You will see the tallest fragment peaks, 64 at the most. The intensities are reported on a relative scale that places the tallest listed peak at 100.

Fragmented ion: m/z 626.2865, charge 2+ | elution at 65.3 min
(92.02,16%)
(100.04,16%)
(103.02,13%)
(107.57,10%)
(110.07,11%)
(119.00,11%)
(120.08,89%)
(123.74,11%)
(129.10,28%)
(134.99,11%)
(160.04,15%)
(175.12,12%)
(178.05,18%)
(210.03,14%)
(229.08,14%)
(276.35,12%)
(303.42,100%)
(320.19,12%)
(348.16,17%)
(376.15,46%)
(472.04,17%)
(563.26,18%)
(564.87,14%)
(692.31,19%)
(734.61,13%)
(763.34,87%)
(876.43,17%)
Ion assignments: [(120.08, "Imm-F"), (763.34, "y6"), (376.15, "b3"), (692.31, "y5"), (563.26, "y4"), (348.16, "a3"), (876.43, "y7"), (100.04, "b1"), (229.08, "b2"), (175.12, "y1")]
Best match: [Acetyl]-GEFIAEMQER
Confidence in the match: near certain, 99%
Runners-up: none close
Mods: acetylation on the N-terminus | Formula: C53H82N14O19S | Theoretical neutral mass: 1250.5601 Da | Mass error: -1.3 ppm | Bond coverage: 7 of 9 | Protein's organism: Drosophila virilis

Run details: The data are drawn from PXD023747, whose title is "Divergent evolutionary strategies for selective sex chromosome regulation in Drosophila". The sample material stems from Drosophila virilis. Sample details: treatment: FLAG pull-down of MSL2vir-FLAG; extract: anti-FLAG affinity purification, on-bead tryptic digest. Proteolysis: trypsin. Instrument used: Q Exactive HF. Fragmentation used: HCD.